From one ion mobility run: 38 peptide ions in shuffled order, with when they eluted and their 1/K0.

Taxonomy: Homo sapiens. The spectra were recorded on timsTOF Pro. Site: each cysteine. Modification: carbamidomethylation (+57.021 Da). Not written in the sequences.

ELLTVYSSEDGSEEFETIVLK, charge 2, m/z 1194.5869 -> 1/K0 1.298, RT 88.8 min
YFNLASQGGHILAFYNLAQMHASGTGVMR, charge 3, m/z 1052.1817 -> 1/K0 1.231, RT 84.9 min
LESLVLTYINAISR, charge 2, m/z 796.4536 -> 1/K0 1.052, RT 95.7 min
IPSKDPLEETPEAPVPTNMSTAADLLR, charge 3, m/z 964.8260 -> 1/K0 1.054, RT 77.8 min
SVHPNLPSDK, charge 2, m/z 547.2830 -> 1/K0 0.883, RT 21.8 min
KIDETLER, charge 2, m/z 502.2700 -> 1/K0 0.834, RT 20.3 min
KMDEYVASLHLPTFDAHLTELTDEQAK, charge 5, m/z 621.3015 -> 1/K0 0.880, RT 78.5 min
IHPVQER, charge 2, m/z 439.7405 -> 1/K0 0.811, RT 1.8 min
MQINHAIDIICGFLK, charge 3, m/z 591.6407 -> 1/K0 0.855, RT 91.0 min
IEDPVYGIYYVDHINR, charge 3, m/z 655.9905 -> 1/K0 0.952, RT 69.7 min
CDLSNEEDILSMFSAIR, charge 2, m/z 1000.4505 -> 1/K0 1.164, RT 110.3 min
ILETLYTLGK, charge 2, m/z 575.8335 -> 1/K0 0.921, RT 64.3 min
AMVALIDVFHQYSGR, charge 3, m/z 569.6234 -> 1/K0 0.907, RT 79.8 min
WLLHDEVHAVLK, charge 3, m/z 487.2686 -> 1/K0 0.789, RT 55.4 min
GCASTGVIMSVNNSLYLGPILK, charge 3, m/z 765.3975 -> 1/K0 0.984, RT 90.0 min
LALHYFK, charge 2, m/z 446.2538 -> 1/K0 0.832, RT 38.0 min
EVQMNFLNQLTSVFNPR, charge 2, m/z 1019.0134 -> 1/K0 1.201, RT 104.3 min
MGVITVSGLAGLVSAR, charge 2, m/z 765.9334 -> 1/K0 1.022, RT 87.2 min
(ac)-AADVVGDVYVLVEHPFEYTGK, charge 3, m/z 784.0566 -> 1/K0 1.008, RT 107.3 min
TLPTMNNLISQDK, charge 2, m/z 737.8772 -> 1/K0 1.020, RT 59.0 min
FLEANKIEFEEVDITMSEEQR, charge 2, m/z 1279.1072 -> 1/K0 1.344, RT 75.3 min
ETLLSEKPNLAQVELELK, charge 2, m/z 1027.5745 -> 1/K0 1.231, RT 73.7 min
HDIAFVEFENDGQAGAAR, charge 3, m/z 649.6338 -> 1/K0 0.924, RT 54.8 min
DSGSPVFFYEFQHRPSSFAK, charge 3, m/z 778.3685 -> 1/K0 1.011, RT 64.7 min
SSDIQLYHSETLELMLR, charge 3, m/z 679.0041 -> 1/K0 0.867, RT 74.4 min
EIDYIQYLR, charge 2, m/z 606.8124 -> 1/K0 0.945, RT 67.6 min
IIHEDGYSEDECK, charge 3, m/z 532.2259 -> 1/K0 0.798, RT 24.3 min
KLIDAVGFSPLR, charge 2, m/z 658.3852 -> 1/K0 0.990, RT 60.9 min
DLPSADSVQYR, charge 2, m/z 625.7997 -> 1/K0 0.925, RT 42.9 min
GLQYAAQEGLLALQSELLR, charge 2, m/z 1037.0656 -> 1/K0 1.226, RT 101.6 min
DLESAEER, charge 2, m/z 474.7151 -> 1/K0 0.798, RT 21.0 min
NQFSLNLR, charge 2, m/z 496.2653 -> 1/K0 0.832, RT 48.9 min
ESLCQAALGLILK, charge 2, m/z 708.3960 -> 1/K0 0.992, RT 92.4 min
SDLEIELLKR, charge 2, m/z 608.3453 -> 1/K0 0.955, RT 54.4 min
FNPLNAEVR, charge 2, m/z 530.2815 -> 1/K0 0.866, RT 46.5 min
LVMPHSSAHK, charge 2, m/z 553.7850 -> 1/K0 0.882, RT 13.0 min
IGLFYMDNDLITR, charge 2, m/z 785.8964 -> 1/K0 1.062, RT 85.0 min
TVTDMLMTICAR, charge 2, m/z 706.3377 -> 1/K0 0.999, RT 72.3 min